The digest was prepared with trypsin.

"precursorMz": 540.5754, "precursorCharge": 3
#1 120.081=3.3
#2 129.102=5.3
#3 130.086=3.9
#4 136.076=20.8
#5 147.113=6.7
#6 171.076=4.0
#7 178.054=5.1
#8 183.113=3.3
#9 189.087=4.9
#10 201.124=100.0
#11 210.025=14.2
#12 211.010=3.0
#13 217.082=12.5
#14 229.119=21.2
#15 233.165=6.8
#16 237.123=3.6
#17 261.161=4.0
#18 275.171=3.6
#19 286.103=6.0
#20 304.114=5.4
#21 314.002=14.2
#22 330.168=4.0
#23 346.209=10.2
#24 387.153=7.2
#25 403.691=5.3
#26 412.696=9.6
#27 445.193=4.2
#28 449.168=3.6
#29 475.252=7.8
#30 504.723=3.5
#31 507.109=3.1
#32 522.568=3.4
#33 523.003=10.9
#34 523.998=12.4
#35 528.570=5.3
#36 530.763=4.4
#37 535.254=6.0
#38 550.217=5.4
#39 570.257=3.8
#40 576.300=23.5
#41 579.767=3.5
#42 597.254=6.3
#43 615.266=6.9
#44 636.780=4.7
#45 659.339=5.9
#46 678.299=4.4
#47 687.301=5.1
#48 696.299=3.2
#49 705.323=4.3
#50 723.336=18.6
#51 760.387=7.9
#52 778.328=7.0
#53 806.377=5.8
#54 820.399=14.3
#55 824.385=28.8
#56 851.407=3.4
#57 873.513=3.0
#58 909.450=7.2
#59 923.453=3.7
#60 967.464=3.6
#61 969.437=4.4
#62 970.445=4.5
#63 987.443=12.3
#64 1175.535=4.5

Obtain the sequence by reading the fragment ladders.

The precursor at m/z 540.5754, charge 3+, has a neutral mass of 1618.704 Da.

For the y series, read from the C-terminus and start from water plus a proton (19.018):
y1 147.113: +128.095 = K
y2 275.171: +128.058 = Q
y3 346.209: +71.038 = A
y4 475.252: +129.043 = E
y5 576.300: +101.048 = T
y6 723.336: +147.036 = M(+15.99)
y7 824.385: +101.049 = T
y8 987.443: +163.058 = Y
y10 1175.535: +188.092 = maybe S + T; order not shown
Last y ion to whole peptide (MH+): 444.18 = an open gap

b series, read from the N-terminus, beginning at a proton (1.007):
b2 229.119: +228.112 = maybe D + L/I, or E + V, or M + P; order not shown
b3 330.168: +101.049 = T
b4 445.193: +115.025 = D

Sequence with mass gaps: [228.112]TD[188.092]YTM[+15.9949]TEAQK.

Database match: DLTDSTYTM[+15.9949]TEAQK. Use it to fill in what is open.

The gap of 228.112 is DL, calculated 228.111.
The gap of 188.092 is ST, calculated 188.080.
The whole peptide comes to 1618.703 Da, against 1618.704 measured.

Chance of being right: 0.99
Annotated peaks:
- 129.102: y1-H2O
- 130.086: y1-NH3
- 136.076: immonium Y
- 147.113: y1
- 171.076: int(ST-H2O)
- 189.087: int(ST)
- 201.124: a2
- 217.082: int(TD)
- 229.119: b2
- 275.171: y2
- 286.103: int(TDS-H2O)
- 304.114: int(TDS)
- 330.168: b3
- 346.209: y3
- 403.691: y7-H2O++
- 412.696: y7++
- 445.193: b4
- 449.168: int(M[+15.9949]TEA)
- 475.252: y4
- 576.300: y5
- 615.266: b6-H2O
- 636.780: y11-H2O++
- 659.339: y6-CH4SO
- 687.301: y12-H2O++
- 696.299: y12++
- 705.323: y6-H2O
- 723.336: y6
- 760.387: y7-CH4SO
- 778.328: b7-H2O
- 806.377: y7-H2O
- 824.385: y7
- 923.453: y8-CH4SO
- 969.437: y8-H2O
- 970.445: y8-H2O 13C
- 987.443: y8
- 1175.535: y10